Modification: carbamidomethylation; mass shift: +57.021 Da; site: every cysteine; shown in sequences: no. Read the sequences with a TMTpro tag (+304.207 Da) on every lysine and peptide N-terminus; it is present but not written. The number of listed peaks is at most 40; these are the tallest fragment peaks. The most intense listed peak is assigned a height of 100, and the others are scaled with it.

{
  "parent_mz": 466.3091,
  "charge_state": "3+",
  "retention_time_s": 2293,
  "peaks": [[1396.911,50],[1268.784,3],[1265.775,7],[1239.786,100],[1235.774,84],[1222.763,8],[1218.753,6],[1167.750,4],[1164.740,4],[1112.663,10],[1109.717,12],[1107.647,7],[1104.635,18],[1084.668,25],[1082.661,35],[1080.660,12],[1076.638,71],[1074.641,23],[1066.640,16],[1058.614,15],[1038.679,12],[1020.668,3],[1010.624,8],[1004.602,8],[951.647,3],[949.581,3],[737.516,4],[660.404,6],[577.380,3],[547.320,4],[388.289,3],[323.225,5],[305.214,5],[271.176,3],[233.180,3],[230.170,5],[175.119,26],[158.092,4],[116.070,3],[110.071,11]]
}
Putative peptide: KITSALR, fairly confident, 90%
PTMs: only the fixed ones | Molecular formula: C50[13C]14H115N13[15N]4O16 | Calculated monoisotopic mass: 1395.9059 Da | Share of listed intensity explained: 21% | Backbone bonds with an ion: 6 of 6 | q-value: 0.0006 | Order not fixed by the main ion series: none
Peaks accounted for:
| m/z | ion |
|---|---|
| 175.12 | y1 |
| 547.32 | y5 |
| 660.40 | y6 |
| 737.52 | b1 |
| 951.65 | b3 |
| 1038.68 | b4 |
| 1109.72 | b5 |
| 158.09 | y1-NH3 |
| 271.18 | y2-NH3 |
| 1020.67 | b4-H2O |
| 1396.91 | prec |
| 305.21 | cleaved tag |

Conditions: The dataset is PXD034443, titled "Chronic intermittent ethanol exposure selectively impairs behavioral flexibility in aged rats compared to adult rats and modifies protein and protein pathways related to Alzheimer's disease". The sample analysed here came from Rattus norvegicus. Enzymatic digestion was performed using trypsin. Acquisition was done on Q Exactive HF.